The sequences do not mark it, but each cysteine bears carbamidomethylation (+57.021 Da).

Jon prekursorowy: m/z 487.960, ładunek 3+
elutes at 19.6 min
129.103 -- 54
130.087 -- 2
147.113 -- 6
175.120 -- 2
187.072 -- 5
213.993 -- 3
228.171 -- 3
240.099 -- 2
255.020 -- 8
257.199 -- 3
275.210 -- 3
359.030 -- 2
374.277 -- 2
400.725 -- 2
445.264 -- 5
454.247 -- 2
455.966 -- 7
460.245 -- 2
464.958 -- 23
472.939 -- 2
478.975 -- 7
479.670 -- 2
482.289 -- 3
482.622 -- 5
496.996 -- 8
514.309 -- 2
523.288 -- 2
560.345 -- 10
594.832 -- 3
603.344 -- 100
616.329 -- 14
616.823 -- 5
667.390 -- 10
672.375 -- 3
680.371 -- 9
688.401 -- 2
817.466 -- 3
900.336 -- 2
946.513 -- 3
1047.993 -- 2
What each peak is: 147.113 y1 | 275.210 y2 | 603.344 y9++ | 667.390 y10++ | 445.264 y10+++ | 257.199 b2 | 129.103 b2++ | 130.087 y1-NH3 | 594.832 y9-NH3++ | 482.289 parent-NH3+++ | 482.622 parent-NH3+++ isotope
Suggested sequence: KKKMEEKERKK, probability 99%
Modified residues: none
Formula: C62H116N20O18S
Calculated monoisotopic mass: 1460.8497 Da
Share of listed intensity explained: 58%
Backbone bonds with an ion: 4 of 10
Observed mass: 1460.858 Da
Residues the ladder does not order: K3-R9

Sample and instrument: Organism of origin: Homo sapiens. Ions fragmented via HCD.